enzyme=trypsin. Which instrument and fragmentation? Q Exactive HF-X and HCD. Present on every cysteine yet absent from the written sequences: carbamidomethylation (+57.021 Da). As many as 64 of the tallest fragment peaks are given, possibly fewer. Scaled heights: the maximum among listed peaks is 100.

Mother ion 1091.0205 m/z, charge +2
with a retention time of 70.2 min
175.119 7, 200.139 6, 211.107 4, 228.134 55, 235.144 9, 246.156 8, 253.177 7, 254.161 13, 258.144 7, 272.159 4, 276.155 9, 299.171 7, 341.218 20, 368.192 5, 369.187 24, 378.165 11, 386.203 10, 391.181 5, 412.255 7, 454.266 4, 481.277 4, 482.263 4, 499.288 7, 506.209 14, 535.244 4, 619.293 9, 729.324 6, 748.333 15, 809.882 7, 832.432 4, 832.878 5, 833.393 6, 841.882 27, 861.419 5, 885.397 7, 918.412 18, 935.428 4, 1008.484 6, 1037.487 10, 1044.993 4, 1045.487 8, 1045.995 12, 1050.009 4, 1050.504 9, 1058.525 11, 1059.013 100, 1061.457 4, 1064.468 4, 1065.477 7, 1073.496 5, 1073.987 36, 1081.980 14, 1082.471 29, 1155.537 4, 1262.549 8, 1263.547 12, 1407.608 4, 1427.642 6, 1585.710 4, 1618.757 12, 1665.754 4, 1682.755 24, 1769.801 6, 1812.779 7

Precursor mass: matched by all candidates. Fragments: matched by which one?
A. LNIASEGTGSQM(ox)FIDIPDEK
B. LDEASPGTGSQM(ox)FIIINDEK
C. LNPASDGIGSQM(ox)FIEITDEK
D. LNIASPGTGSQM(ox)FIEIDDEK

D, i.e. LNIASPGTGSQM(ox)FIEIDDEK.

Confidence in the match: 99%
Fragment assignments: [(276.155, "y2 +EK"), (391.181, "y3 +D"), (506.209, "y4 +D"), (619.293, "y5 +I"), (748.333, "y6 +E"), (861.419, "y7 +I"), (1008.484, "y8 +F"), (1427.642, "y12"), (1585.710, "y14 +GT"), (1682.755, "y15 +P"), (841.882, "y15++"), (1769.801, "y16 +S"), (885.397, "y16++"), (228.134, "b2 +LN"), (341.218, "b3 +I"), (412.255, "b4 +A"), (499.288, "b5 +S"), (258.144, "y2-H2O"), (1618.757, "y15-CH4SO"), (809.882, "y15-CH4SO++"), (832.878, "y15-H2O++"), (211.107, "b2-NH3"), (481.277, "b5-H2O"), (482.263, "b5-NH3"), (200.139, "a2"), (272.159, "IAS internal"), (299.171, "NIA internal"), (386.203, "NIAS internal")]